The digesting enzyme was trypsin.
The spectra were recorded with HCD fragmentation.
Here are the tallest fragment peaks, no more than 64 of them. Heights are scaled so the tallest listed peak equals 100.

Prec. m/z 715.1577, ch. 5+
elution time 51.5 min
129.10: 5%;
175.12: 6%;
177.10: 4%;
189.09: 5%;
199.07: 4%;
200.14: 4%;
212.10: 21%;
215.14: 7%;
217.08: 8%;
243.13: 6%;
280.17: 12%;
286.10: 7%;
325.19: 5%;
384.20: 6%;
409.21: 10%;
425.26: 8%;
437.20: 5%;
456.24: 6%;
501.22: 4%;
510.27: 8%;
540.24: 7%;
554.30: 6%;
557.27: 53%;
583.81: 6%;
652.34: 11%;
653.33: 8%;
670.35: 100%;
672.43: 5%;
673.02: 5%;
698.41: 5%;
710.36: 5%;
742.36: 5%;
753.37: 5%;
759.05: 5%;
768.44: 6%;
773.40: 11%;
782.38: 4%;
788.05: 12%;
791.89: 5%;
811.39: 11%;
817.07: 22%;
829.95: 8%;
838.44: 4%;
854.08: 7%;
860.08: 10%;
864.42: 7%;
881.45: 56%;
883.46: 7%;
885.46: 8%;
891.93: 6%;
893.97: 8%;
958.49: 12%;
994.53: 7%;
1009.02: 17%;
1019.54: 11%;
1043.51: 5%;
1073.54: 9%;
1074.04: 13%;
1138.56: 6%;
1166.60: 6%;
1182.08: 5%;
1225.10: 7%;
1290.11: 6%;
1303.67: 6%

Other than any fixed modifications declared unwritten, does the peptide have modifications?
Yes, it has carbamylation on the N-terminus.

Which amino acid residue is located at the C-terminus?
The residue is arginine (R).

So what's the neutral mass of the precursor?
Evaluating 5 × (m/z − 1.00728) gives 3570.752 Da.

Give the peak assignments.
175.12: y1+ +R
425.26: y3+ +HL
554.30: y4+ +E
768.44: y6+ +TL
1019.54: y8+ +HN
510.27: y8++
1166.60: y9+ +F
583.81: y9++
1303.67: y10+ +H
652.34: y10++
773.40: y12++ +NK
829.95: y13++ +I
893.97: y14++ +Q
958.49: y15++ +E
1009.02: y16++ +T
673.02: y16+++
1073.54: y17++ +E
759.05: y18+++ +E
788.05: y19+++ +S
1225.10: y20++ +S
817.07: y20+++
860.08: y21+++ +E
557.27: b4+
670.35: b5+ +L
384.20: b6++ +P
881.45: b7+ +N
994.53: b8+ +L
885.46: y14-NH3++
540.24: b4-NH3+
653.33: b5-NH3+
864.42: b7-NH3+
129.10: a1+
189.09: internal-ES-CO
199.07: internal-ES-H2O
212.10: internal-PN
215.14: internal-TL
217.08: internal-ES
243.13: internal-LE
325.19: internal-LPN
1074.04: y17++ iso1

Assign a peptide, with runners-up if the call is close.
1) (+43.01)-IREDLPNLESSEETEQINKHFHNTLEHLR [near certain, 99%]

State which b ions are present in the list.
b4, b5, b6, b7 and b8.

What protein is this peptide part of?
Vacuolar protein sorting-associated protein 35 (VPS35, Q96QK1), residues 750 to 778.

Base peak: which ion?
Ion b5+ is the peak at m/z 670.35: the first 5 residues (IREDL), charge 1+.